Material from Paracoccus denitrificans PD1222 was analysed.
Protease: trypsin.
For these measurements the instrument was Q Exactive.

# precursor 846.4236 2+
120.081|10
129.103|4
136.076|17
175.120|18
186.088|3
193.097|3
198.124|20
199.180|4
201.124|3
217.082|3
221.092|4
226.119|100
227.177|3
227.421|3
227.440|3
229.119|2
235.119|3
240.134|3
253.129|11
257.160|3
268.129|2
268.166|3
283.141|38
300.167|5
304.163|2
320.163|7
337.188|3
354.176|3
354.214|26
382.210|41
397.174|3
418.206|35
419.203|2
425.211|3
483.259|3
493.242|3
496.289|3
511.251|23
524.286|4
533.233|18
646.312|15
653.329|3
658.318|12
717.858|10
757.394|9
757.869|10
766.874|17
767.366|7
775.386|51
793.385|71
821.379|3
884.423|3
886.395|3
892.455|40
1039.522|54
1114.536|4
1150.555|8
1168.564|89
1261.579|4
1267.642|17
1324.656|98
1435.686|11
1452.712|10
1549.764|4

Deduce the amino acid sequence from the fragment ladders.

Neutral precursor mass: 1690.833 Da, from m/z 846.4236 at charge 2+.

The y series goes from the C-terminus, and its starting value is water plus a proton (19.018):
y1 175.120: +156.102 = R
y2 304.163: +129.043 = E
y3 418.206: +114.043 = N
y4 533.233: +115.027 = D
y5 646.312: +113.079 = L/I
y6 793.385: +147.073 = F
y7 892.455: +99.070 = V
y8 1039.522: +147.067 = F
y9 1168.564: +129.042 = E
y10 1267.642: +99.078 = V
y11 1324.656: +57.014 = G
y12 1452.712: +128.056 = Q
y13 1549.764: +97.052 = P
Spacing between the final y ion and MH+: 142.08 = a mass that would fit A + A

b ladder, starting at 1.007 for a proton, read from the N-terminus:
b 240.134: +239.127 = a gap (residues unknown)
b 425.211: +185.077 = tentatively A + N, or G + Q, order unknown
b 524.286: +99.075 = V
b 653.329: +129.043 = E

That gives <gap 142.08>PQGVEFVFLDNER; these steps do not settle the rest. Each L may be isoleucine.

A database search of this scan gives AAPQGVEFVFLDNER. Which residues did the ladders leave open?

AA weighs 142.074, for the gap of 142.08.
Calculated mass 1690.831 Da; observed 1690.833 Da.

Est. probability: 99%
Fragment matches:
| m/z | ion |
|---|---|
| 120.081 | F immonium |
| 175.120 | y1 |
| 186.088 | internal QG |
| 198.124 | internal PQ-CO |
| 201.124 | internal VE-CO |
| 226.119 | internal PQ |
| 229.119 | internal VE |
| 240.134 | b3 |
| 283.141 | internal PQG |
| 304.163 | y2 |
| 354.176 | internal APQG |
| 382.210 | internal PQGV |
| 418.206 | y3 |
| 425.211 | b5 |
| 496.289 | a6 |
| 511.251 | internal PQGVE |
| 524.286 | b6 |
| 533.233 | y4 |
| 646.312 | y5 |
| 653.329 | b7 |
| 658.318 | internal PQGVEF |
| 717.858 | y12-H2O²⁺ |
| 766.874 | y13-NH3²⁺ |
| 775.386 | y13²⁺ |
| 793.385 | y6 |
| 892.455 | y7 |
| 1039.522 | y8 |
| 1150.555 | y9-H2O |
| 1168.564 | y9 |
| 1267.642 | y10 |
| 1324.656 | y11 |
| 1435.686 | y12-NH3 |
| 1452.712 | y12 |
| 1549.764 | y13 |